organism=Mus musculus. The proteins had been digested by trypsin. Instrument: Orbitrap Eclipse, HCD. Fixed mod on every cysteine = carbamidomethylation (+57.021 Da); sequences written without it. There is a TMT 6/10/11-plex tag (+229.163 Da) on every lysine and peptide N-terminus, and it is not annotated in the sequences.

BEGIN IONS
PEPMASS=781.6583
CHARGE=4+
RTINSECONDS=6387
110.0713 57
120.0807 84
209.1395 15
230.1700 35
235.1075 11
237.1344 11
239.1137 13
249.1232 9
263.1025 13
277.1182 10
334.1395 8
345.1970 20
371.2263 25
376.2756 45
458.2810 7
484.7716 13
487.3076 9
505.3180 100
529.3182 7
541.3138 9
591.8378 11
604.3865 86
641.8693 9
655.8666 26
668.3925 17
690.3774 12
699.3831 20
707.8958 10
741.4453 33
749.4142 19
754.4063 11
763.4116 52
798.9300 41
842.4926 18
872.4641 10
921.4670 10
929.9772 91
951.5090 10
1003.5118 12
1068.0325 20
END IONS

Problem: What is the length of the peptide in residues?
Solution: It has 23 residues.

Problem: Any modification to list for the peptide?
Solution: No, there is none to report.

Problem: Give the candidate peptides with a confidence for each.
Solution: DLARPGEITQSQAFDFEFTHVEK (99%)

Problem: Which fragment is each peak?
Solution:
505.3180,y2
929.9772,b15++
604.3865,y3
120.0807,immonium F
110.0713,immonium H
763.4116,b12++
376.2756,y1
798.9300,b13++
230.1700,tag ion
741.4453,y4
655.8666,b10++
371.2263,y4++
1068.0325,b17++
345.1970,b1
699.3831,b11++
842.4926,y5
668.3925,b4-NH3
209.1395,internal-HV-CO
239.1137,internal-TH
263.1025,internal-FD
484.7716,b7++
690.3774,b11-H2O++
1003.5118,b16++
591.8378,b9++
235.1075,internal-FD-CO
754.4063,b12-H2O++
237.1344,internal-HV
872.4641,b14++
951.5090,b7-NH3
921.4670,b15-NH3++
277.1182,internal-FE
487.3076,y2-H2O
541.3138,b8++
249.1232,internal-FT
334.1395,internal-AFD
458.2810,b2
529.3182,b3

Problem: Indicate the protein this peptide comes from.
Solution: Vacuolar protein sorting-associated protein 26B (Vps26b, Q8C0E2), residues 92 to 114.

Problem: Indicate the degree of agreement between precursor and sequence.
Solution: m/z (calc) = 781.6592; error = -1.2 ppm.